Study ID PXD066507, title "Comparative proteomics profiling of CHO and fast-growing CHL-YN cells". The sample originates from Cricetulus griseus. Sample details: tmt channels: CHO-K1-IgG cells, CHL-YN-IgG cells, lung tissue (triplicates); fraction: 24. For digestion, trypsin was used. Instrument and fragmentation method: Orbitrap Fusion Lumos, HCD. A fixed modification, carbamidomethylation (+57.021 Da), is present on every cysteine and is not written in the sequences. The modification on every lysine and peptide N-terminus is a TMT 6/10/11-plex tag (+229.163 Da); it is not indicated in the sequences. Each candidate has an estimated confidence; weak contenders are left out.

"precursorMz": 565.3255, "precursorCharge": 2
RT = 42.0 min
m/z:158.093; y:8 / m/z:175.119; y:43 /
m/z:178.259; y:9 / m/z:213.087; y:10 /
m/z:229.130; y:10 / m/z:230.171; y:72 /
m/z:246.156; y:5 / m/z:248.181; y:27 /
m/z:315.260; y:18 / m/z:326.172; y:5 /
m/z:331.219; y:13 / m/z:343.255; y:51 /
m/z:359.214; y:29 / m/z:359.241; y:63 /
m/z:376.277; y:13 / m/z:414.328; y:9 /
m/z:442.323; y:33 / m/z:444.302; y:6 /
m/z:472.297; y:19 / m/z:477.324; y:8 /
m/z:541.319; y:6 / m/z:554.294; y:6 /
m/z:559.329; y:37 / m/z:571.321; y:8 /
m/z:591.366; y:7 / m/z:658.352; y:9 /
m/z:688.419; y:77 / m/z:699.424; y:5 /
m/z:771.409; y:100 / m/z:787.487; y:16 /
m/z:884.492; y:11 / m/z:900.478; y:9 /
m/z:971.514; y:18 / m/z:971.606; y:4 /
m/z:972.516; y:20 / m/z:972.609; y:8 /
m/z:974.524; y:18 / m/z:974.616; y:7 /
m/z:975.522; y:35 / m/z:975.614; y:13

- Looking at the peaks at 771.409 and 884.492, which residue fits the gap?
  The separation is 113.083, consistent with leucine or isoleucine (L/I) at residue mass 113.084.

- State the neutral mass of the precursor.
  The m/z less the proton mass (1.00728), all multiplied by 2, is 1128.636 Da.

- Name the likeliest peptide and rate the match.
  ELSPDIAR (prob. 99%)

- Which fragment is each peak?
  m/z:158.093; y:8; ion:y1-NH3 / m/z:175.119; y:43; ion:y1 /
m/z:178.259; y:9; ion:? / m/z:213.087; y:10; ion:internal PD /
m/z:229.130; y:10; ion:y2-NH3 / m/z:230.171; y:72; ion:cleaved tag /
m/z:246.156; y:5; ion:y2 / m/z:248.181; y:27; ion:? /
m/z:315.260; y:18; ion:? / m/z:326.172; y:5; ion:internal PDI /
m/z:331.219; y:13; ion:a1 / m/z:343.255; y:51; ion:? /
m/z:359.214; y:29; ion:b1 / m/z:359.241; y:63; ion:y3 /
m/z:376.277; y:13; ion:? / m/z:414.328; y:9; ion:? /
m/z:442.323; y:33; ion:? / m/z:444.302; y:6; ion:a2 /
m/z:472.297; y:19; ion:b2 / m/z:477.324; y:8; ion:? /
m/z:541.319; y:6; ion:b3-H2O / m/z:554.294; y:6; ion:y5-NH3 /
m/z:559.329; y:37; ion:b3 / m/z:571.321; y:8; ion:y5 /
m/z:591.366; y:7; ion:? / m/z:658.352; y:9; ion:y6 /
m/z:688.419; y:77; ion:? / m/z:699.424; y:5; ion:? /
m/z:771.409; y:100; ion:b5 / m/z:787.487; y:16; ion:? /
m/z:884.492; y:11; ion:b6 / m/z:900.478; y:9; ion:? /
m/z:971.514; y:18; ion:? / m/z:971.606; y:4; ion:? /
m/z:972.516; y:20; ion:? / m/z:972.609; y:8; ion:? /
m/z:974.524; y:18; ion:? / m/z:974.616; y:7; ion:? /
m/z:975.522; y:35; ion:? / m/z:975.614; y:13; ion:?

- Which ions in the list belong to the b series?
  b1, b2, b3, b5 and b6.

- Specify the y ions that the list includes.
  y1, y2, y3, y5 and y6.

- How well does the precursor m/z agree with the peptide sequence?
  The theoretical value, m/z 565.3244, yields a relative error of +2.0 ppm.